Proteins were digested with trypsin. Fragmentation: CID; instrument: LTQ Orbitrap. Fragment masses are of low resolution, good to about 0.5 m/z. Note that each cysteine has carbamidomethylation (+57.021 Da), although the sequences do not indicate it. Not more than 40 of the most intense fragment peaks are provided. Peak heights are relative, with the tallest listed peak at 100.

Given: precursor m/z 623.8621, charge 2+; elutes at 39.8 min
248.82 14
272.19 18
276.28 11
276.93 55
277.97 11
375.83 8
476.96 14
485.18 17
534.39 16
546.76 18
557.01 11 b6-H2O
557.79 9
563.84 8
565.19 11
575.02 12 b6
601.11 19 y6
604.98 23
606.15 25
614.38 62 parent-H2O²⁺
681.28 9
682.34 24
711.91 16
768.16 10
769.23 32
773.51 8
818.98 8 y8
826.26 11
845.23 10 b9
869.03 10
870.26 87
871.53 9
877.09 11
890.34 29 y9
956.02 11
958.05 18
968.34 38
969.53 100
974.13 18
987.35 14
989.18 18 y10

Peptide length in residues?
Residue count: 13.

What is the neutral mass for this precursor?
1245.710 Da, found by subtracting 1.00728 from the m/z and multiplying the difference by 2.

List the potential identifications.
TGVVAFAQALAAK
ID confidence: 0.99
Not ruled out: none close

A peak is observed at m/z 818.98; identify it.
The ion y8 accounts for m/z 818.98: the last 8 residues (FAQALAAK), charge 1+.